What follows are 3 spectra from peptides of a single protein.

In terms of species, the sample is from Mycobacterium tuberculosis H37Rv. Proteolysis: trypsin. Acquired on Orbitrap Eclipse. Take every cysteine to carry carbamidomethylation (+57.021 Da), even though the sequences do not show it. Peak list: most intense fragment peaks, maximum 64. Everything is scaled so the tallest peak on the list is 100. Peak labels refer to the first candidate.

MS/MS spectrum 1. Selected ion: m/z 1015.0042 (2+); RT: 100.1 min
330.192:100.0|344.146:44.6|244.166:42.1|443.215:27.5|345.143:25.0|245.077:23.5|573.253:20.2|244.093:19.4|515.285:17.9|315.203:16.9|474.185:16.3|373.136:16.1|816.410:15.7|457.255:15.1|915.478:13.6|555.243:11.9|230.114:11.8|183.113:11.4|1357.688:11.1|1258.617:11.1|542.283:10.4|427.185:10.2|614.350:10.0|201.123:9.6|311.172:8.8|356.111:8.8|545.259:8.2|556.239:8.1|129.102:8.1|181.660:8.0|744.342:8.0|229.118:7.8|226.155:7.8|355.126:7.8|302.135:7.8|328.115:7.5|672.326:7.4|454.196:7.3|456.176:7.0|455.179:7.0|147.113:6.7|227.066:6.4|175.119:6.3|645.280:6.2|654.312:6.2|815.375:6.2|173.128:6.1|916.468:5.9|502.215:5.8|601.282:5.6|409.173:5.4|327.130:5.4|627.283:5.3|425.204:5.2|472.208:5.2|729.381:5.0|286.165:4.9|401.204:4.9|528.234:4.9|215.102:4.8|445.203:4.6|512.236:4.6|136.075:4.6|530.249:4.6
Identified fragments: y(1) (147.113), y(2) (244.166), y(3) (315.203), y(5) (515.285), y(6) (614.350), y(7) (729.381), y(8) (816.410), y(9) (915.478), y(12) (1258.617), y(13) (1357.688), b(2) (201.123), b(5) (573.253), b(6) (672.326), y(1)-H2O (129.102), y(2)-H2O (226.155), b(2)-H2O (183.113), b(3)-H2O (311.172), b(4)-NH3 (427.185), b(5)-H2O (555.243), b(6)-H2O (654.312), a(2) (173.128), a(5) (545.259), int. VSD (302.135), int. TQD-H2O (327.130), int. DEV (344.146), int. TQD (345.143), int. QDE-H2O (355.126), int. QDE (373.136), int. VVSD (401.204), int. DEVV (443.215), int. TQDE (474.185)
Possible sequences:
* VTQDEVVDEVVSDVAEAPK | 99%

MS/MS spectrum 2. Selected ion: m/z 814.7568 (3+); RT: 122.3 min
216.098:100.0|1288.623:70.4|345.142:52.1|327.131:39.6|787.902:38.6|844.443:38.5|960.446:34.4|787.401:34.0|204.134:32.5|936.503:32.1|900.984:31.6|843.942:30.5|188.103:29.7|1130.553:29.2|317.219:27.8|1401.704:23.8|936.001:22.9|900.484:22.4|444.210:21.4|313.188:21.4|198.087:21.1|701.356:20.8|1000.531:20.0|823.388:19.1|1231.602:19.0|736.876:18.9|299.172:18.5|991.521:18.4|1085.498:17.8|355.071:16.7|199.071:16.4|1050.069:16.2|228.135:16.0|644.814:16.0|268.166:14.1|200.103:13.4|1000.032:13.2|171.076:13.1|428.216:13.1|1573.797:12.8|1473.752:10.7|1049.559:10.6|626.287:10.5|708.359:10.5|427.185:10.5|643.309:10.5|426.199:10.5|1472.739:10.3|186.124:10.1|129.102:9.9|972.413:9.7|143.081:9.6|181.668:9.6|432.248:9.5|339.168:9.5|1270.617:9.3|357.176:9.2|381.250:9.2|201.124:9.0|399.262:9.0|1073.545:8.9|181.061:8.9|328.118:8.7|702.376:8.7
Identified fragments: y(2) (204.134), y(3) (317.219), y(4) (432.248), y(6) (708.359), y(7) (823.388), y(8) (960.446), y(10) (1130.553), y(11) (1231.602), y(12) (1288.623), y(12)++ (644.814), y(13) (1401.704), y(13)++ (701.356), y(14) (1472.739), y(14)++ (736.876), y(15) (1573.797), y(15)++ (787.401), y(16)++ (843.942), y(17)++ (900.484), y(18)++ (936.001), y(19)++ (1000.032), y(20)++ (1049.559), b(2) (216.098), b(3) (345.142), b(4) (444.210), b(6) (643.309), y(1)-H2O (129.102), y(2)-H2O (186.124), y(12)-H2O (1270.617), y(19)-NH3++ (991.521), b(2)-H2O (198.087), b(2)-NH3 (199.071), b(3)-H2O (327.131), b(3)-NH3 (328.118), b(4)-H2O (426.199), b(4)-NH3 (427.185), a(2) (188.103), int. QA (200.103), int. VQ (228.135), int. VQA (299.172), int. QAI (313.188), int. EVQ-H2O (339.168), int. EVQ (357.176), int. AIIT (399.262), int. EVQA (428.216), y(15)++ M+1 (787.902), y(16)++ M+1 (844.443), y(17)++ M+1 (900.984), y(18)++ M+1 (936.503), y(19)++ M+1 (1000.531), y(20)++ M+1 (1050.069), y(14) M+1 (1473.752)
Possible sequences:
* NTEVQAIITALGTGIHDEFDIGK | 99%

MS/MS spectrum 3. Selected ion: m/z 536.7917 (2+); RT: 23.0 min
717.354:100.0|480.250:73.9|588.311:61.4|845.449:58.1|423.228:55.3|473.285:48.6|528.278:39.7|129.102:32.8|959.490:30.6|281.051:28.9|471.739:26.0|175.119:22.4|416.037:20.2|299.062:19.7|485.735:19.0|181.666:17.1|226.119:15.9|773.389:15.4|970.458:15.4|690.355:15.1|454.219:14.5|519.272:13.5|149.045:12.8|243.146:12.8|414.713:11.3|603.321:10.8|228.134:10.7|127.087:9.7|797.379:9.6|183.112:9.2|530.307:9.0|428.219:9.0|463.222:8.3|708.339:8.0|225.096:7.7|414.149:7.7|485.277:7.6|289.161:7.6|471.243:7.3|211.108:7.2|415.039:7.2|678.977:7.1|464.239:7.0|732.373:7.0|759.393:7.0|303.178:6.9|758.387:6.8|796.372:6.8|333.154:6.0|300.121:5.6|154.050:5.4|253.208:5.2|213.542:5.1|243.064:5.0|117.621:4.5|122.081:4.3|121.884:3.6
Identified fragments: y(1) (175.119), y(2) (303.178), y(4) (473.285), y(5) (588.311), y(6) (717.354), y(7) (845.449), y(7)++ (423.228), y(8) (959.490), y(8)++ (480.250), b(2) (228.134), b(4) (485.277), y(7)-NH3++ (414.713), y(8)-H2O++ (471.243), y(8)-NH3++ (471.739), b(2)-NH3 (211.108), p-NH3++ (528.278), int. NK (243.146)
Possible sequences:
* INKEDGIQR | 99%

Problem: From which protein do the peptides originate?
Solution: DNA gyrase subunit B (gyrB, P9WG45).

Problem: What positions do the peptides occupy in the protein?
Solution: VTQDEVVDEVVSDVAEAPK (213-231), NTEVQAIITALGTGIHDEFDIGK (499-521), INKEDGIQR (601-609).

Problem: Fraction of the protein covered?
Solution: That is 51 of 675 residues, so 8%.